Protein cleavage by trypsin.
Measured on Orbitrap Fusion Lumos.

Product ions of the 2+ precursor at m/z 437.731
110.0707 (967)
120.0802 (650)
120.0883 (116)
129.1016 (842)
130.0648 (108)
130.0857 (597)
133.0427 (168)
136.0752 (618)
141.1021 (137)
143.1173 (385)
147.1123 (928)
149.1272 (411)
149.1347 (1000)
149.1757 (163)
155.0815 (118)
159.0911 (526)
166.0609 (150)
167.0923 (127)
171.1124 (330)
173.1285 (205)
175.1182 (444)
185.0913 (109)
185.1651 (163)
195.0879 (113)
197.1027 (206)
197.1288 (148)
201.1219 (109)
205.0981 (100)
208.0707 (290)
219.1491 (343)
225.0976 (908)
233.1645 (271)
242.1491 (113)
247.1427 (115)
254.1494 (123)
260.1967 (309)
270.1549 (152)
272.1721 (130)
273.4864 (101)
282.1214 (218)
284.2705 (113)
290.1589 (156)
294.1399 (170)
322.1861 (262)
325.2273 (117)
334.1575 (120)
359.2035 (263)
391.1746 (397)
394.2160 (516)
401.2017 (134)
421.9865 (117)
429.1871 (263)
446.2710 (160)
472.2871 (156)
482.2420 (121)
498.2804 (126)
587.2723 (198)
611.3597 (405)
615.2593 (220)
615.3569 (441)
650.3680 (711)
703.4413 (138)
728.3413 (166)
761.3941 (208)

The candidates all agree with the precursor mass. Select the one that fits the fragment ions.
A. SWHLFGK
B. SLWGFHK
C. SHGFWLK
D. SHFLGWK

Select C (SHGFWLK). For the b and y ions, the match counts are 3 for A, 4 for B, 10 for C and 5 for D.

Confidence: 99%
Matched peaks: 110.0707 imm. H | 120.0802 imm. F | 129.1016 y1-H2O+ | 130.0857 y1-NH3+ | 147.1123 y1+ | 159.0911 imm. W | 197.1027 a2+ | 225.0976 b2+ | 260.1967 y2+ | 282.1214 b3+ | 391.1746 int(GFW) | 394.2160 y6++ | 429.1871 b4+ | 446.2710 y3+ | 587.2723 a5+ | 615.2593 b5+ | 650.3680 y5+ | 728.3413 b6+